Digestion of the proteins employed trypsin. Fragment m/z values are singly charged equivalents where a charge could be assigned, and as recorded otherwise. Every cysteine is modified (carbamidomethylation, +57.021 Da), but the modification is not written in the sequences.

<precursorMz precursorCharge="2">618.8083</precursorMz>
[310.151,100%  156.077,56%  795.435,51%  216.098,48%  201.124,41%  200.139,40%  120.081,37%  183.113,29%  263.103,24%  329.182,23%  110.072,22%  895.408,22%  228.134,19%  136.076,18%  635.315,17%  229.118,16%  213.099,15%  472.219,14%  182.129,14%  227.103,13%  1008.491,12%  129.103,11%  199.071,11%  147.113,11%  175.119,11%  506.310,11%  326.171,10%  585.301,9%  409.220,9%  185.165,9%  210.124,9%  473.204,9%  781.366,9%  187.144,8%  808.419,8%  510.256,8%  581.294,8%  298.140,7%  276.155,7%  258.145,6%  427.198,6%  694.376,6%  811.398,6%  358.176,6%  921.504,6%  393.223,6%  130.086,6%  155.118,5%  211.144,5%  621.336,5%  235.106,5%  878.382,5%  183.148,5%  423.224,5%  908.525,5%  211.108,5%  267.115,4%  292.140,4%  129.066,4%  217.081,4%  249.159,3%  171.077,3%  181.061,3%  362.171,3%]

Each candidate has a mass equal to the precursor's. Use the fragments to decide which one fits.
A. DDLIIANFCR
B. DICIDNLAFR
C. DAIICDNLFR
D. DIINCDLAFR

(D)

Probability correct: 99%
Peaks accounted for:
120.081	Imm-F
175.119	y1
201.124	a2
211.108	b2-18
229.118	b2
393.223	y3
506.310	y4
621.336	y5
781.366	y6
878.382	y7-17
895.408	y7
1008.491	y8